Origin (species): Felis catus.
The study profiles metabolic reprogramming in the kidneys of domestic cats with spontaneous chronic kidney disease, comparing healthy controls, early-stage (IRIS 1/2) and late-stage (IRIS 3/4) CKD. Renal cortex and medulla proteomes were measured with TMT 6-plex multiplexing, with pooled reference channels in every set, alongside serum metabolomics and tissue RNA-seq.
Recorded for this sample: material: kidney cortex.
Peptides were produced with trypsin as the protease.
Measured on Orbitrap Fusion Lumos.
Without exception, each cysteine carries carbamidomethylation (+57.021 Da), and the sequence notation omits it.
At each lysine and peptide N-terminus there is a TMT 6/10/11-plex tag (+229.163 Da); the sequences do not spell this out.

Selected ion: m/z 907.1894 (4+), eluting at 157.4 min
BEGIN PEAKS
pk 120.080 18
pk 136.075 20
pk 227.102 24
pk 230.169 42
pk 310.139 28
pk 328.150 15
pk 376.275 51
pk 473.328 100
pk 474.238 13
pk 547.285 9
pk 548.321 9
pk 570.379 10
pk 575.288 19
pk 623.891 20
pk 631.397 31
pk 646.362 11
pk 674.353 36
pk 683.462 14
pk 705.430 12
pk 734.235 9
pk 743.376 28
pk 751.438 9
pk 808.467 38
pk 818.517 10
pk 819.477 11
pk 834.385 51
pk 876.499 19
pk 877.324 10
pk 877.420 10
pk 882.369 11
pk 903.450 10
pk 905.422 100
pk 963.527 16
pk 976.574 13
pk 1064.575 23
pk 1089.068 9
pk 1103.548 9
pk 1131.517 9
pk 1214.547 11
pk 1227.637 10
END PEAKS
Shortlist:
1. EDTVCAPETMSSEDMLFLLYTSGSTGTPK | 99%
PTMs: only the fixed ones
Precursor error: -0.2 ppm
Share of listed intensity explained: 74%
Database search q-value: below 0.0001
Peak assignments: 376.28 (y1+); 473.33 (y2+); 631.40 (y4+); 819.48 (y6+); 876.50 (y7+); 963.53 (y8+); 1064.58 (y9+); 1227.64 (y10+); 474.24 (b2+); 575.29 (b3+); 674.35 (b4+); 834.39 (b5+); 905.42 (b6+); 1131.52 (b8+); 1214.55 (b9-H2O+); 547.29 (a3+); 646.36 (a4+); 227.10 (int PE); 310.14 (int PET-H2O); 328.15 (int PET); 120.08 (F immonium); 136.08 (Y immonium); 230.17 (whole tag)